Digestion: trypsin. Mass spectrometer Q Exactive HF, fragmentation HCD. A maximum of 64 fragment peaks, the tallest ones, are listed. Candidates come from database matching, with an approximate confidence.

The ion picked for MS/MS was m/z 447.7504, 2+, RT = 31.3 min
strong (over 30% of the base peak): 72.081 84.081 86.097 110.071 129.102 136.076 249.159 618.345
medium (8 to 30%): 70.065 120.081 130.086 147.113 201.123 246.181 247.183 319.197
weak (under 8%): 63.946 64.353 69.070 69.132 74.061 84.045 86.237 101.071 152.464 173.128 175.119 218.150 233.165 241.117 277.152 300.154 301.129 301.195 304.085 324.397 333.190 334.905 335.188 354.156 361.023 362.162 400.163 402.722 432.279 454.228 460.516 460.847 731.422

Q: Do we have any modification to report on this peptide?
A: None.

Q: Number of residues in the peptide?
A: Residues: 8.

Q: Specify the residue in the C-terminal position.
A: The residue is lysine (K).

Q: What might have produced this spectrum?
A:
1. YIGELTAK: 99%

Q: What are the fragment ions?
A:
- imm T, 74.061
- imm E-H2O, 84.045
- imm K-NH3, 84.081
- imm L/I, 86.097
- y1-H2O+, 129.102
- y1-NH3+, 130.086
- imm Y, 136.076
- y1+, 147.113
- y2-NH3+, 201.123
- y2+, 218.150
- a2+, 249.159
- b2+, 277.152
- internal IGE, 300.154
- y3+, 319.197
- y4+, 432.279
- y6+, 618.345
- y7+, 731.422

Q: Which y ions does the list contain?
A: y1, y2, y3, y4, y6 and y7.

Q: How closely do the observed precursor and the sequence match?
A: Using the theoretical m/z of 447.7502, one obtains an error of +0.5 ppm.

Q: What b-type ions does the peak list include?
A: b2.

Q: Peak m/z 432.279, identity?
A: Peak m/z 432.279 -> y4+: the last 4 residues (LTAK), charge 1+.